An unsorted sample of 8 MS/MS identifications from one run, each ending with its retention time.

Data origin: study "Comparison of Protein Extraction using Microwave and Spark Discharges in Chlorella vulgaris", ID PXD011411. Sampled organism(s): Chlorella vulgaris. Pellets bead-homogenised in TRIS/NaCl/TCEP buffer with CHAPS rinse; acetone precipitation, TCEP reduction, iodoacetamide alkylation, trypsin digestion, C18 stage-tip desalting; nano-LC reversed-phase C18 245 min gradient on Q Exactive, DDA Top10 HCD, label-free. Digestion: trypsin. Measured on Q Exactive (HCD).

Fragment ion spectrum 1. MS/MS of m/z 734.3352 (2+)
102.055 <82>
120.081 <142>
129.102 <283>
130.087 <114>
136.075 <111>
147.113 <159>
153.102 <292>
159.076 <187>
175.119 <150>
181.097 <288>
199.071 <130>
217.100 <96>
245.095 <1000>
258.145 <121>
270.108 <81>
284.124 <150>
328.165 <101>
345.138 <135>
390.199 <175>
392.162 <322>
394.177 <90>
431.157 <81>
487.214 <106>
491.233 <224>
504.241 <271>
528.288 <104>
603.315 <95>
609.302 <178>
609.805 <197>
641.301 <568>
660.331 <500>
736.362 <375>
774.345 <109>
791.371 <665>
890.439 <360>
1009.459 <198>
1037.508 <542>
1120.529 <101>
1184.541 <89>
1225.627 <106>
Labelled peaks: int. PM[Oxidation] at 245.095 | y7 at 791.371 | y11^2+ at 641.301 | y9 at 1037.508 | y6 at 660.331 | y8 at 890.439 | int. PM[Oxidation]F at 392.162 | y1-18 at 129.102 | y4 at 504.241 | int. PM[Oxidation]FV at 491.233 | y11-64^2+ M+1 at 609.805 | a2 at 159.076 | y11-64^2+ at 609.302 | y3 at 390.199 | y1 at 147.113 | b3 at 284.124 | immonium F at 120.081 | y2-18 at 258.145 | y1-17 at 130.087 | y7-17 at 774.345 | y4-17 at 487.214 | int. PM[Oxidation]-28 at 217.100 | y5 at 603.315 | int. M[Oxidation]FV at 394.177 | y10 at 1184.541 | immonium E at 102.055 | b4 at 431.157
Best candidate: DAPM[Oxidation]FVMGVNNEK - high
Recorded at 75.8 min

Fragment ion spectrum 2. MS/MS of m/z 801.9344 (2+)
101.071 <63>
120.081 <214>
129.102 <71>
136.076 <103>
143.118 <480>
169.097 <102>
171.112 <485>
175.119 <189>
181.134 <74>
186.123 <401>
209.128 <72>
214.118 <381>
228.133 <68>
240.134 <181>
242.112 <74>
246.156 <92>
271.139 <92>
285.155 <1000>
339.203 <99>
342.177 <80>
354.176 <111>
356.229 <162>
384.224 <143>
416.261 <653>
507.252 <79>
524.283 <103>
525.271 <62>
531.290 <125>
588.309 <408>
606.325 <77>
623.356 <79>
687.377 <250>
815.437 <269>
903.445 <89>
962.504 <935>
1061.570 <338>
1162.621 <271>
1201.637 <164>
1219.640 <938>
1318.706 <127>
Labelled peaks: b3 at 285.155 | y12 at 1219.640 | y9 at 962.504 | y4 at 416.261 | b2 at 171.112 | a2 at 143.118 | y6 at 588.309 | int. VN-28 at 186.123 | int. VN at 214.118 | y10 at 1061.570 | y11 at 1162.621 | y8 at 815.437 | y7 at 687.377 | immonium F at 120.081 | y1 at 175.119 | y12-18 at 1201.637 | a4 at 356.229 | b4 at 384.224 | y13 at 1318.706 | y5 at 531.290 | b6-18 at 524.283 | y2 at 246.156 | int. NVG at 271.139 | b7-18 at 623.356 | int. QV at 228.133 | immonium Q at 101.071 | b6-17 at 525.271
Best candidate: AVNVGTVFQVGDGIAR - high
Recorded at 102.8 min

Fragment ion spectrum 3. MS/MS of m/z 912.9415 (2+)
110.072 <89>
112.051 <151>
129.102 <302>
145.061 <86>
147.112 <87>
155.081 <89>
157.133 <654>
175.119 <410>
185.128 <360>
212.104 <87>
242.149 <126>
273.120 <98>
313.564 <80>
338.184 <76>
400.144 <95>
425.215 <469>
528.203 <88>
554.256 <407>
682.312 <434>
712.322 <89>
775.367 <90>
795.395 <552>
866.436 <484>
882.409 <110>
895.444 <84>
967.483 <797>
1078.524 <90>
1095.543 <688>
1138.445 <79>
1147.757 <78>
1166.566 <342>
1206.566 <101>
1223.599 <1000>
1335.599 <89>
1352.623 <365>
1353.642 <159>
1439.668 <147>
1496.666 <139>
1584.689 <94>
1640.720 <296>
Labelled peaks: y11 at 1223.599 | y8 at 967.483 | y9 at 1095.543 | a2 at 157.133 | y6 at 795.395 | y7 at 866.436 | y3 at 425.215 | y5 at 682.312 | y1 at 175.119 | y4 at 554.256 | y12 at 1352.623 | b2 at 185.128 | y10 at 1166.566 | y13 at 1439.668 | b3 at 242.149 | y11-17 at 1206.566 | y9-17 at 1078.524 | y12-17 at 1335.599 | b9-18 at 712.322 | int. GS at 145.061 | y2 at 338.184
Best candidate: AIGSGSEGAQTALQESYR - high
Recorded at 59.2 min

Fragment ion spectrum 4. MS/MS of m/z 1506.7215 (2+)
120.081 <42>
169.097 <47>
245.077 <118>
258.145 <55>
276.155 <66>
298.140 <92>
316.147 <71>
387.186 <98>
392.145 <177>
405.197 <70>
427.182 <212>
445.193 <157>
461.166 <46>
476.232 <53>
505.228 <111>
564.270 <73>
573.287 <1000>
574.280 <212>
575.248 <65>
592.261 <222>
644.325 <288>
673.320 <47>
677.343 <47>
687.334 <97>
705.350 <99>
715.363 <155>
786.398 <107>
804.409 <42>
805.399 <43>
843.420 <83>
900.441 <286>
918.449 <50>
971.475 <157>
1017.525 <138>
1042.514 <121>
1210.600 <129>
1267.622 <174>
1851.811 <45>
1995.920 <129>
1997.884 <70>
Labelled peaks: y5 at 573.287 | y6 at 644.325 | y10 at 900.441 | b5 at 592.261 | b4-18 at 427.182 | int. DEF at 392.145 | y15 at 1267.622 | b4 at 445.193 | y11 at 971.475 | y7 at 715.363 | b9 at 1017.525 | y27 at 1995.920 | y14 at 1210.600 | y12 at 1042.514 | int. DE at 245.077 | int. IDEF at 505.228 | y8 at 786.398 | b6 at 705.350 | y3-18 at 387.186 | b6-18 at 687.334 | b3-18 at 298.140 | y9 at 843.420 | b3 at 316.147 | y3 at 405.197 | y2 at 276.155 | y2-18 at 258.145 | y4 at 476.232 | b8 at 918.449 | int. PA at 169.097 | b7 at 804.409 | immonium F at 120.081
Best candidate: SIDEFIVNVGSGGGGGGGGGAGPAAAGGAAAPAEEK - high
Recorded at 106.9 min

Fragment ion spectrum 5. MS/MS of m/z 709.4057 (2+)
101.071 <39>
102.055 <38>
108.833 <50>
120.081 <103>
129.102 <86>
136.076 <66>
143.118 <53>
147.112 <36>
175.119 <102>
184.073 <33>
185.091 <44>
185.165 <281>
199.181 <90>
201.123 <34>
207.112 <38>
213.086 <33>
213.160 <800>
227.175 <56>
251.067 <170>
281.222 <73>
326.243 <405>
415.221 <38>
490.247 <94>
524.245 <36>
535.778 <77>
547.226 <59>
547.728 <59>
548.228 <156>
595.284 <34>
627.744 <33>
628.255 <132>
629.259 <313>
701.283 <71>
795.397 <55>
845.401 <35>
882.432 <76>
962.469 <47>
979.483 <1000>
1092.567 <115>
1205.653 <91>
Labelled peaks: y9 at 979.483 | b2 at 213.160 | b3 at 326.243 | a2 at 185.165 | y10 at 1092.567 | y1 at 175.119 | y9^2+ at 490.247 | y11 at 1205.653 | int. LI-28 at 199.181 | y8 at 882.432 | immonium Y at 136.076 | int. LI at 227.175 | y7 at 795.397 | int. PS at 185.091 | immonium E at 102.055 | y4 at 524.245 | y5 at 595.284 | int. SL at 201.123
Best candidate: VLIIPSSLAYGER - high
Recorded at 100.7 min

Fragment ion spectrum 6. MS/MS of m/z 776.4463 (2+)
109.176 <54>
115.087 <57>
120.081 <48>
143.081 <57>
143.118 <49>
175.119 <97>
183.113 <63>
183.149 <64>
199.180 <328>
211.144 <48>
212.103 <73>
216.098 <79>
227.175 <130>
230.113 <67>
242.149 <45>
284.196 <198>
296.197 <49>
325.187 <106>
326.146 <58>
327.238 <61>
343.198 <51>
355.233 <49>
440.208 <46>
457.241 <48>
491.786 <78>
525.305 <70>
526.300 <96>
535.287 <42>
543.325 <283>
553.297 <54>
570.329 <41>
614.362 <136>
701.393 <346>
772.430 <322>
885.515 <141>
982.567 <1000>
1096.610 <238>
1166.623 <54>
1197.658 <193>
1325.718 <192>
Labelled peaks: y10 at 982.567 | y7 at 701.393 | a2 at 199.180 | y8 at 772.430 | y5 at 543.325 | y11 at 1096.610 | b3 at 284.196 | y12 at 1197.658 | y14 at 1325.718 | y9 at 885.515 | y6 at 614.362 | b2 at 227.175 | int. NPL at 325.187 | y1 at 175.119 | y5-17 at 526.300 | int. TN at 216.098 | y10^2+ at 491.786 | int. NP at 212.103 | int. GAT at 230.113 | int. PL-28 at 183.149 | a4 at 327.238 | b6-17 at 553.297 | int. IGAT at 343.198 | b4 at 355.233 | int. PL at 211.144 | int. IGA at 242.149 | b6 at 570.329
Best candidate: LIGATNPLASAPGTIR - high
Recorded at 84.2 min

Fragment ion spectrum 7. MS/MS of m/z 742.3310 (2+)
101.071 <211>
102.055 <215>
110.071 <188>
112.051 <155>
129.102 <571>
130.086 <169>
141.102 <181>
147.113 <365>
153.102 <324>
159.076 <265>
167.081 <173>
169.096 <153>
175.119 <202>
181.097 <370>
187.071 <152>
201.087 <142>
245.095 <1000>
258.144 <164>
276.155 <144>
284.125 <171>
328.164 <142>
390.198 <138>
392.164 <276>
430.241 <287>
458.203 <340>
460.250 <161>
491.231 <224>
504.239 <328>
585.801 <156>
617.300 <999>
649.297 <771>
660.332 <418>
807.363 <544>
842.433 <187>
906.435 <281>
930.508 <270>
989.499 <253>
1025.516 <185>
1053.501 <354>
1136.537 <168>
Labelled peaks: y11-64^2+ at 617.300 | y11^2+ at 649.297 | y1-18 at 129.102 | y7 at 807.363 | y6 at 660.332 | y1 at 147.113 | y9 at 1053.501 | y4 at 504.239 | y8 at 906.435 | int. PM[Oxidation]F at 392.164 | a2 at 159.076 | y9-64 at 989.499 | int. PM[Oxidation]FV at 491.231 | immonium E at 102.055 | y8-64 at 842.433 | b3 at 284.125 | y1-17 at 130.086 | y10-64 at 1136.537 | y2-18 at 258.144 | b2 at 187.071 | y2 at 276.155 | y3 at 390.198
Best candidate: DAPM[Oxidation]FVM[Oxidation]GVNNEK - high
Recorded at 57.6 min

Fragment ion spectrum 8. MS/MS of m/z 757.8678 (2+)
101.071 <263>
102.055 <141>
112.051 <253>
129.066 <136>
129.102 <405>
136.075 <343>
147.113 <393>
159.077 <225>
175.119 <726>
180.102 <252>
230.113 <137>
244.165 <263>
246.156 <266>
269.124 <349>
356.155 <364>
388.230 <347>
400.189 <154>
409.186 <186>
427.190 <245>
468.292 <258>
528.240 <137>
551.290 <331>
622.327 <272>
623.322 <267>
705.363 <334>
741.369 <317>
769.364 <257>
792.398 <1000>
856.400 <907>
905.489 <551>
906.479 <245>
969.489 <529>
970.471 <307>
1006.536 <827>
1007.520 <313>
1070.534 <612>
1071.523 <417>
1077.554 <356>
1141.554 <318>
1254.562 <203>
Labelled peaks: y8-64 at 792.398 | y8 at 856.400 | y10-64 at 1006.536 | y1 at 175.119 | y10 at 1070.534 | y9-64 at 905.489 | y9 at 969.489 | b5-18 at 356.155 | b4-18 at 269.124 | y4 at 388.230 | immonium Y at 136.075 | y7-64 at 705.363 | y5 at 551.290 | y11 at 1141.554 | y6 at 622.327 | y2 at 246.156 | a2 at 101.071 | y7 at 769.364 | b6-18 at 427.190 | int. GT at 159.077 | b3 at 230.113 | b7-18 at 528.240 | b2 at 129.066
Best candidate: AGTGSATLSM[Oxidation]AYAAAR - high
Recorded at 53.9 min